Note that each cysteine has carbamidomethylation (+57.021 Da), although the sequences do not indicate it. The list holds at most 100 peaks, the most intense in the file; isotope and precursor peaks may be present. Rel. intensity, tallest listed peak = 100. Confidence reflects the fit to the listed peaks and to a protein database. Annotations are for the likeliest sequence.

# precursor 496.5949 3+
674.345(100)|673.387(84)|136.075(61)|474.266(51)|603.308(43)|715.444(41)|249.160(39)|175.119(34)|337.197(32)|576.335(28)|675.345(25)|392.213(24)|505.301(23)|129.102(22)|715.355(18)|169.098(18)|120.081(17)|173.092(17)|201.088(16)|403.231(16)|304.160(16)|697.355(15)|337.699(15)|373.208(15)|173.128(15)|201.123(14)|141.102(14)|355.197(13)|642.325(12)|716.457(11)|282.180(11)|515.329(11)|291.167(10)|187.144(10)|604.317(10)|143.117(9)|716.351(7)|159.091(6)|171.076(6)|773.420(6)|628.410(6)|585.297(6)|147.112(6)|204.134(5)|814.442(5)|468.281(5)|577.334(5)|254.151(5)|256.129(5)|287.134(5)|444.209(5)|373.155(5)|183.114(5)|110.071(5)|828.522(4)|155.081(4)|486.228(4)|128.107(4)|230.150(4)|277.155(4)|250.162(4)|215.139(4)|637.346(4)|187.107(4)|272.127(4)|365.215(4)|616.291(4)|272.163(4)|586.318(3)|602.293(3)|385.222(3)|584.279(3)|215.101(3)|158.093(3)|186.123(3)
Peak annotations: 175.119 y_1+ +R; 304.160 y_2+ +E; 403.231 y_3+ +V; 474.266 y_4+ +A; 603.308 y_5+ +E; 674.345 y_6+ +A; 773.420 y_7+ +V; 201.123 b_2+ +VT; 272.163 b_3+ +A; 373.208 b_4+ +T; 715.355 b_7+ +IND; 814.442 b_8+ +V; 158.093 y_1-NH3+; 287.134 y_2-NH3+; 385.222 y_3-H2O+; 585.297 y_5-H2O+; 183.114 b_2-H2O+; 254.151 b_3-H2O+; 355.197 b_4-H2O+; 468.281 b_5-H2O+; 697.355 b_7-H2O+; 173.128 a_2+; 444.209 internal-TIND; 604.317 y_5+ iso1; 675.345 y_6+ iso1
Peptide call: VTATINDVAEAVER
Assignment confidence: 99%
Mods: none
Calculated mass: 1486.7627 Da
Error: +0.1 ppm
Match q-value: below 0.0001
Source protein: ATP-dependent Clp protease ATP-binding subunit (IGS65_003420, A0AAX1K4C1)
Organism: Streptococcus mutans
Stretches of unproven order: V1-T2, I5-D7

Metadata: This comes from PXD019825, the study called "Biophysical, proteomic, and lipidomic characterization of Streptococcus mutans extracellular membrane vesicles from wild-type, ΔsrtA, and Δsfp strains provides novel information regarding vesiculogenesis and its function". Derived from Streptococcus mutans serotype C. Sample details: material: cytoplasmic membrane; medium: Terleckyj defined medium; genotype: sfp deletion. Protease used: trypsin. Data were collected on Q Exactive HF.